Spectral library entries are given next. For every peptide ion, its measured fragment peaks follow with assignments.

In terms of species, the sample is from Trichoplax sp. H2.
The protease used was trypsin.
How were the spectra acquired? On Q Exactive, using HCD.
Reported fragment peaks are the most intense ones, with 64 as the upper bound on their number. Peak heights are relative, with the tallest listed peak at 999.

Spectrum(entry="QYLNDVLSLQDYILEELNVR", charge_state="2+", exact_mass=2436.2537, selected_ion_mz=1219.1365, peaks=[(175.118,446,"y1"),(193.616,80),(197.128,130),(230.076,109,"ND internal"),(240.680,85),(242.148,135,"LQ internal"),(247.106,204),(264.133,398,"a2"),(274.118,170,"b2-H2O"),(288.202,162),(292.127,350,"b2"),(312.116,96),(325.461,92),(329.143,155,"NDV internal"),(331.408,84),(343.159,141,"LND internal"),(388.183,103,"b3-NH3"),(388.232,110,"y3"),(397.206,91),(405.210,419,"b3"),(408.393,72),(427.828,91),(457.207,99),(470.252,101),(489.836,101),(501.312,176,"y4"),(506.221,152,"YLND internal"),(513.655,135),(540.340,121),(616.271,345,"b5-H2O"),(617.257,878,"b5-NH3"),(630.353,443,"y5"),(688.325,107),(716.322,594,"b6-NH3"),(759.392,586,"y6"),(829.417,133),(872.478,506,"y7"),(917.573,100),(960.732,109),(985.571,103,"y8"),(1060.570,191),(1148.618,378,"y9"),(1175.584,114),(1210.113,166,"precursor-H2O^2"),(1210.620,485,"precursor-NH3^2"),(1263.648,398,"y10"),(1333.932,104),(1374.691,395,"y11-NH3"),(1391.712,834,"y11"),(1504.791,432,"y12"),(1591.823,999,"y13"),(1704.900,905,"y14"),(1920.039,168),(2034.061,128)])
Confidence: confident, 99%

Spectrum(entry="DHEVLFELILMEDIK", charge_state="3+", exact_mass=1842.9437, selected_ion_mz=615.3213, peaks=[(129.101,939,"y1-H2O"),(130.085,159,"y1-NH3"),(133.085,239),(136.075,675),(147.112,628,"y1"),(151.195,126),(159.091,250),(169.096,203),(169.132,253),(171.112,147),(173.128,171),(175.118,286),(183.148,171),(185.128,172),(187.070,139),(187.143,218),(199.180,240,"LI-CO internal"),(201.123,561,"EV-CO internal"),(204.047,131),(215.976,129),(217.079,150),(217.135,225),(227.175,189,"LI internal"),(229.117,192,"EV internal"),(240.132,207),(243.131,129,"EL internal"),(258.144,171),(260.195,671,"y2"),(261.970,179),(277.115,142,"FE internal"),(277.993,126),(301.855,139),(358.157,145,"EDI internal"),(364.457,128),(376.115,305,"MED internal"),(382.134,263,"b3"),(481.201,301,"b4"),(489.199,245,"LMED internal"),(504.265,207,"y4"),(594.285,717,"b5"),(635.305,532,"y5"),(741.351,257,"b6"),(748.385,999,"y6"),(861.472,203,"y7"),(870.398,887,"b7"),(983.479,600,"b8"),(1153.345,146),(1172.054,178),(1367.473,168)])
Confidence: confident, 99%

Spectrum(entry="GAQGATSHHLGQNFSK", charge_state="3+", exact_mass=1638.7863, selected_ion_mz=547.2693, peaks=[(120.081,122,"immonium F"),(129.066,364,"b2"),(129.102,999,"y1-H2O"),(130.086,325,"y1-NH3"),(133.043,206),(146.092,100),(147.113,420,"y1"),(175.119,67),(186.087,75,"QG internal"),(200.103,41,"AQ internal"),(216.134,103,"y2-H2O"),(225.098,95,"SH internal"),(230.113,75,"GAT internal"),(234.144,235,"y2"),(239.114,41,"b3-H2O"),(240.097,67,"b3-NH3"),(251.150,85,"HL internal"),(257.124,98,"b3"),(272.170,80),(289.132,40),(297.118,44,"b4-NH3"),(307.144,315),(333.187,41),(338.183,139),(381.213,44,"y3"),(382.722,71),(391.729,368),(399.233,78),(408.194,42),(465.741,153,"y8^2"),(492.906,92),(495.256,79,"y4"),(498.579,312),(498.909,509),(502.238,81),(534.268,91,"y9^2"),(538.263,152),(557.299,94),(557.757,118),(564.254,73),(577.786,80,"y10^2"),(619.803,65,"y11-NH3^2"),(628.313,140,"y11^2"),(631.287,70),(658.283,41),(663.831,113,"y12^2"),(665.320,40),(666.311,41),(673.308,352),(680.336,324,"y6"),(683.331,126,"y13-H2O^2"),(692.341,512,"y13^2"),(702.297,65),(738.849,89),(747.364,81,"y14-H2O^2"),(747.859,317,"y14-NH3^2"),(758.400,217),(786.390,252),(793.419,218,"y7"),(815.378,39),(851.390,94),(930.476,262,"y8"),(946.433,79),(964.460,92)])
Confidence: confident, 99%